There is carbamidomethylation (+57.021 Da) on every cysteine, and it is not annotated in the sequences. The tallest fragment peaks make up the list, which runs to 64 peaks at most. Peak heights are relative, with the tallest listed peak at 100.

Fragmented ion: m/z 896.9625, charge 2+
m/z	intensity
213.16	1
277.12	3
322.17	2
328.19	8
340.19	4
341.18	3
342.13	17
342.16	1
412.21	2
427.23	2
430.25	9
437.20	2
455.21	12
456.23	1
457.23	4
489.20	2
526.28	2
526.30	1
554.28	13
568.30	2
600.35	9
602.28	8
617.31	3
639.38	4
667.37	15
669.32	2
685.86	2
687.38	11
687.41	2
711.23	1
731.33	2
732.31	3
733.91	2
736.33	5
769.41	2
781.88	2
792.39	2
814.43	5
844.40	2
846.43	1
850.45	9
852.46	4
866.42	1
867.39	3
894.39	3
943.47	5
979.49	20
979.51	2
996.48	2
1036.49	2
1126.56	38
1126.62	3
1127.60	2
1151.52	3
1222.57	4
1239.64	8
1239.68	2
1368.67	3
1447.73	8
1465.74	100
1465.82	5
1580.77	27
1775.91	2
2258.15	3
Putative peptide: LVDPEIFEYSGIWPK
ID confidence: confident, 99%
Chemical formula: C87H125N17O24
Mass error: +1.2 ppm
Explained intensity: 76%
Bond coverage: 10 of 14
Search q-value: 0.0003
Residues whose order the peaks leave open: L1-V2, G11-I12, W13-K15
Fragment matches:
ion	m/z
b2	213.16
internal-FE	277.12
b3	328.19
internal-PEI	340.19
internal-DPE	342.13
y3	430.25
internal-DPEI	455.21
y4-NH3	526.30
b5	554.28
y5	600.35
b6	667.37
y6	687.38
y13-H2O++	781.88
b7	814.43
y7	850.45
b8	943.47
y8	979.49
y9	1126.56
y10	1239.64
y11	1368.67
y12-H2O	1447.73
y12	1465.74
y13	1580.77

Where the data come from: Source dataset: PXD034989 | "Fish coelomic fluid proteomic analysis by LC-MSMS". For digestion, trypsin was used. Spectra were acquired on timsTOF Pro.